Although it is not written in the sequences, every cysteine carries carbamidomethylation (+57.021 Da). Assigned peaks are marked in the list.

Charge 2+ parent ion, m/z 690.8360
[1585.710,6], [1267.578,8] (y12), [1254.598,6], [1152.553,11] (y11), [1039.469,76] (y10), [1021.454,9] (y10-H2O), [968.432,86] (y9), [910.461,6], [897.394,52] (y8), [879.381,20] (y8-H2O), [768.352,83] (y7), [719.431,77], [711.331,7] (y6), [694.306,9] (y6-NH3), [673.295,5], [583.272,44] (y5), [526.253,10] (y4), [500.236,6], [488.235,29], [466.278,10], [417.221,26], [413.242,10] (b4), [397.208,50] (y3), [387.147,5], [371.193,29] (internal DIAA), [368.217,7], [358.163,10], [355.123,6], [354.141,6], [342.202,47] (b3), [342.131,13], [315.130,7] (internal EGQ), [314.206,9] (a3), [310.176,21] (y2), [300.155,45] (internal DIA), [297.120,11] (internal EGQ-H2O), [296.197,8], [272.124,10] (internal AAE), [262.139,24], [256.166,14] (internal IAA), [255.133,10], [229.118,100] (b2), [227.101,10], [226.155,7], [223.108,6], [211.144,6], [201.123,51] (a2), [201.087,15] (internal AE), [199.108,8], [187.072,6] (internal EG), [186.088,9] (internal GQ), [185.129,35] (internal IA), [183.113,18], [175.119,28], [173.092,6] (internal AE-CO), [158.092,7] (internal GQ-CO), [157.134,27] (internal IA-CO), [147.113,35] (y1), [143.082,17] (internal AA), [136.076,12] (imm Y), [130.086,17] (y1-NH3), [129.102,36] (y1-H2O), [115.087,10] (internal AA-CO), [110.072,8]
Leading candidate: LDIAAEGQGESYK - almost certain, 99%
PTMs: none; Elemental formula: C59H93N15O23; Calculated monoisotopic mass: 1379.6569 Da; Explained intensity: 75%; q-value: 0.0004; Neutral mass: 1379.657 Da; Residues the ladder does not order: none

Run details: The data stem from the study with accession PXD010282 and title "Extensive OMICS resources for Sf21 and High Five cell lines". Species listed for the study: Spodoptera frugiperda and Trichoplusia ni. Enzyme used for proteolysis: trypsin. Where isotope peaks gave a fragment's charge, it was converted to its singly charged m/z.